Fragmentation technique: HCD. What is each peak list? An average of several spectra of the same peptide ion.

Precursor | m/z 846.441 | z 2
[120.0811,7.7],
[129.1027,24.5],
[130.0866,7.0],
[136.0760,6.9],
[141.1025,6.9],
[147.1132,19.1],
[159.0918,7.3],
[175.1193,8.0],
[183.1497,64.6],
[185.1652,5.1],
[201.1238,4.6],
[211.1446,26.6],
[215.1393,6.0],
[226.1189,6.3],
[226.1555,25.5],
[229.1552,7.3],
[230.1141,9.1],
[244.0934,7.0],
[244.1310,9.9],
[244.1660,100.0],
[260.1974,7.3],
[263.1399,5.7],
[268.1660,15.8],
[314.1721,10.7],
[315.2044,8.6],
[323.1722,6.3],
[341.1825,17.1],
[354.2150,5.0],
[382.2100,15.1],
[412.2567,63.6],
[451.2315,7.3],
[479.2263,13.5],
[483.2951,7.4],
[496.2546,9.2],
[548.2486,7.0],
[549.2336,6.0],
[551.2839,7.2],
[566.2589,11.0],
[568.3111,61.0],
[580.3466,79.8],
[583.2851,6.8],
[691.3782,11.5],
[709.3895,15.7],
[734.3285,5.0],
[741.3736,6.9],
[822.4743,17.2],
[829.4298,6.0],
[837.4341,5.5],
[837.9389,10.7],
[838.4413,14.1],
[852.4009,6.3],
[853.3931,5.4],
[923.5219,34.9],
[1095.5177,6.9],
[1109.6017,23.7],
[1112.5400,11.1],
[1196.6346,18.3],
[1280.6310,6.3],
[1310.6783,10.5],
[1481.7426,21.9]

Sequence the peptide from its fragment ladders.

The precursor sits at m/z 846.441 with charge 2+, so the neutral mass is 1690.867 Da.

The y-ion series, read from the C-terminus, with a start of 19.018 (water plus a proton):
y1 147.1132: +128.0954 = K
y2 244.1660: +97.0528 = P
y3 315.2044: +71.0384 = A
y4 412.2567: +97.0523 = P
y5 483.2951: +71.0384 = A
y6 580.3466: +97.0515 = P
y7 709.3895: +129.0429 = E
y8 822.4743: +113.0848 = L/I
y9 923.5219: +101.0476 = T
y10 1109.6017: +186.0798 = W
y11 1196.6346: +87.0329 = S
y12 1310.6783: +114.0437 = N
y14 1481.7426: +171.0643 = a gap, perhaps G + N
The last y ion falls 210.13 short of MH+, which corresponds to a gap, perhaps L/I + P

b series, read from the N-terminus, starting from a proton (1.007):
b2 211.1446: +210.1373 = a gap, perhaps L/I + P
b3 268.1660: +57.0214 = G
b4 382.2100: +114.0440 = N
b5 496.2546: +114.0446 = N
b6 583.2851: +87.0305 = S
b? 1112.5400: +529.2549 = unidentified residues
b? 1280.6310: +168.0910 = a gap, perhaps A + P

These steps get as far as <gap 210.1373>GNNSWTLEPAPAPK, leaving the gaps open. Mass does not tell L from I, so L stands for either.

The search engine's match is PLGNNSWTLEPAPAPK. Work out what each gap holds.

PL weighs 210.137, for the gap of 210.1373.
The peptide's calculated mass is 1690.868 Da.

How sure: near certain
Peak identities: 244.1660 y2, 580.3466 y6, 183.1497 a2, 412.2567 y4, 923.5219 y9, 211.1446 b2, 226.1555 y2-18, 129.1027 y1-18, 1109.6017 y10, 1481.7426 y14, 147.1132 y1, 1196.6346 y11, 822.4743 y8, 268.1660 b3, 709.3895 y7, 382.2100 b4, 838.4413 parent-18^2 iso2, 479.2263 b5-17, 691.3782 y7-18, 1112.5400 b10, 566.2589 b6-17, 837.9389 parent-18^2 iso1, 1310.6783 y12, 496.2546 b5, 315.2044 y3, 483.2951 y5, 159.0918 immonium W, 130.0866 y1-17, 1095.5177 b10-17, 741.3736 y14^2, 583.2851 b6, 852.4009 b8-18, 1280.6310 b12, 215.1393 int. TL, 837.4341 parent-18^2, 853.3931 b8-17, 354.2150 a4